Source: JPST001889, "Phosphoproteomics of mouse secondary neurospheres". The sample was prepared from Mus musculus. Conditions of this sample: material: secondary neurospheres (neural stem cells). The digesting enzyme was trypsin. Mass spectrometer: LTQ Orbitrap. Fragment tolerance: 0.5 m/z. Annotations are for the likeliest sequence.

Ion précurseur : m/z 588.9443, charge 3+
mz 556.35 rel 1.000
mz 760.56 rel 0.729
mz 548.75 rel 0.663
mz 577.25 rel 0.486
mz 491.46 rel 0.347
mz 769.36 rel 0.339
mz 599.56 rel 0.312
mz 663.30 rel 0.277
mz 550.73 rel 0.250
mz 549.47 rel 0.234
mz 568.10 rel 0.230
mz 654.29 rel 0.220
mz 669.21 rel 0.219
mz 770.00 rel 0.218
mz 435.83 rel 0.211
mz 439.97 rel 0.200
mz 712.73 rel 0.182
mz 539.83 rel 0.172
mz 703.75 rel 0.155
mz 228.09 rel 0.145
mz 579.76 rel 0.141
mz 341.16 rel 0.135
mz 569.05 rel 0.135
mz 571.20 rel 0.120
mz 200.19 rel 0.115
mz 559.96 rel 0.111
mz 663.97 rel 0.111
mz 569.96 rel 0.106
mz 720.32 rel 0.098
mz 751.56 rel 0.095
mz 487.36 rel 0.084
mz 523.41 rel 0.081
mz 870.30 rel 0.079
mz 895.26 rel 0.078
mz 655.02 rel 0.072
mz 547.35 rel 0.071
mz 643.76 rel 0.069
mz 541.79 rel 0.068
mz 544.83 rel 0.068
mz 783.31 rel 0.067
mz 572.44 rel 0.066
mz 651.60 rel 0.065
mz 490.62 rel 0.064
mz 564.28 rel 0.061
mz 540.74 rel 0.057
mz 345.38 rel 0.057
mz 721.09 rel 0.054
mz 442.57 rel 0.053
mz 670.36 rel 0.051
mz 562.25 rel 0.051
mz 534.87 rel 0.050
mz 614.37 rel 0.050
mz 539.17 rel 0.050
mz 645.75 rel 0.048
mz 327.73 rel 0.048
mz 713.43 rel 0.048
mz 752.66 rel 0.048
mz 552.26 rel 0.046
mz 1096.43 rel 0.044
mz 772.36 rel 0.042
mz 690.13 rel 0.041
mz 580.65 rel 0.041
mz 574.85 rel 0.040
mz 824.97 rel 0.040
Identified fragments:
487.36 → y4
654.29 → y5 +S(+79.97)
327.73 → y5^2+
783.31 → y6 +E
870.30 → y7 +S
435.83 → y7^2+
1096.43 → y9 +PE
548.75 → y9^2+
599.56 → y10^2+ +T
663.30 → y11^2+ +Q
712.73 → y12^2+ +V
769.36 → y13^2+ +L
228.09 → b2 +NI
341.16 → b3 +L
568.10 → b5 +VQ
669.21 → b6 +T
895.26 → b8 +PE
772.36 → y7-H3PO4
539.83 → y9-H2O^2+
614.37 → y11-H3PO4^2+
663.97 → y12-H3PO4^2+
720.32 → y13-H3PO4^2+
547.35 → b10-H2O^2+
703.75 → y12-H2O^2+ or b13-H3PO4^2+
670.36 → b6 M+1
Candidate sequences:
1. NILVQTPESES(+79.97)PQSR: strong
Mods: phosphorylation on S11
Molecular formula: C70H118N21O30P
Precursor error: +1.1 ppm
Share of listed intensity explained: 42%
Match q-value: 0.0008
Source protein: E3 ubiquitin-protein ligase TRIM9 (Trim9, Q8C7M3)
Position in protein: 36-50
Neutral mass: 1763.811 Da
Stretches of unproven order: N1-I2, P7-E8, P12-R15